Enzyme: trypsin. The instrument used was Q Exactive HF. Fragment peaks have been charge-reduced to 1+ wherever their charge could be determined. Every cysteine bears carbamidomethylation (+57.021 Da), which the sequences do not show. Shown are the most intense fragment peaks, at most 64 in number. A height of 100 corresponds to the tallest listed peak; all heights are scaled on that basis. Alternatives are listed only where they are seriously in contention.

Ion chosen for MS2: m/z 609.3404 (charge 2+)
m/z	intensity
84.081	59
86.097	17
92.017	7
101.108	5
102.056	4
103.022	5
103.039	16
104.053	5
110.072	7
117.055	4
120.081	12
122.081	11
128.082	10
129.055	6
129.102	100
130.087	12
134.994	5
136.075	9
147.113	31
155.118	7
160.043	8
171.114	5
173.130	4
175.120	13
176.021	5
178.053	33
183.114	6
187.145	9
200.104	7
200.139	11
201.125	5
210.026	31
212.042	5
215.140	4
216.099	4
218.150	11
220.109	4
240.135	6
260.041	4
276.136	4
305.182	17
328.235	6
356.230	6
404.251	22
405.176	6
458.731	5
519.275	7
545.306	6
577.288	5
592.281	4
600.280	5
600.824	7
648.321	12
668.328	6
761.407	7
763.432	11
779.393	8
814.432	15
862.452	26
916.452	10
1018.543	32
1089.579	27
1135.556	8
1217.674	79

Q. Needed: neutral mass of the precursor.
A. Applying (m/z − 1.00728) × 2 yields 1216.666 Da.

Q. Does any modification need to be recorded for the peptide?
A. No, nothing to report.

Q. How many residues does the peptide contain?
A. Residue count: 12.

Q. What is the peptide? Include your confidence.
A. KAGVTIEDVSAK (near certain)

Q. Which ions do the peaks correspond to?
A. y1 (147.113) | y2 (218.150) | y3 (305.182) | y4 (404.251) | y5 (519.275) | y6 (648.321) | y7 (761.407) | y8 (862.452) | y10 (1018.543) | y11 (1089.579) | b2 (200.139) | b4 (356.230) | b8 (814.432) | y1-H2O (129.102) | y1-NH3 (130.087) | y2-NH3 (201.125) | b2-NH3 (183.114) | b3-NH3 (240.135) | a1 (101.108) | a4 (328.235) | parent-NH3^2 (600.824) | parent (1217.674) | immonium K-NH3 (84.081) | immonium L/I (86.097) | immonium E (102.056)

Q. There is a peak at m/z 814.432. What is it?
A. That's b8 at m/z 814.432, in other words the first 8 residues (KAGVTIED), charge 1+.

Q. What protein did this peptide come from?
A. Protein SNQ2 (SNQ2, P32568, Saccharomyces cerevisiae), residues 127 to 138.